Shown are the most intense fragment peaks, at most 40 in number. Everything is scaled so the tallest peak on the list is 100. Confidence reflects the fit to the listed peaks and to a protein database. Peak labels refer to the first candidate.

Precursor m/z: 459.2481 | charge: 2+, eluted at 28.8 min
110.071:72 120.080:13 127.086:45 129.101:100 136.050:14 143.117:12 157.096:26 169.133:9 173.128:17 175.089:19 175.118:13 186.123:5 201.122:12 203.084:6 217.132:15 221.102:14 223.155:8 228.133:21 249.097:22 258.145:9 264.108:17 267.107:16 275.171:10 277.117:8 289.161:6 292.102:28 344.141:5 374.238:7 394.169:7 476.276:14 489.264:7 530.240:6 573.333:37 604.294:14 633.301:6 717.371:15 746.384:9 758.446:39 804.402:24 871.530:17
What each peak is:
275.171 y2
374.238 y3
489.264 y4
604.294 y5
717.371 y6
804.402 y7
201.122 b2
129.101 y1-H2O
258.145 y2-NH3
173.128 a2
Possible peptides:
#1 LSLDDVQK: 99%
Modifications: none
Formula: C39H68N10O15
Calculated monoisotopic mass: 916.4866 Da
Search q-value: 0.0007
Taxon: Homo sapiens
Order not shown by the fragments: Q7-K8

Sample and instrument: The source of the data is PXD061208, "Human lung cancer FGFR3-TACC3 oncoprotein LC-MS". Sample species: Homo sapiens. The sample: strain: A549; material: cell lysate immunoprecipitate; extract: anti-FLAG immunoprecipitation. The protease used was trypsin. Fragment spectra were generated by HCD and measured on Orbitrap Exploris 480.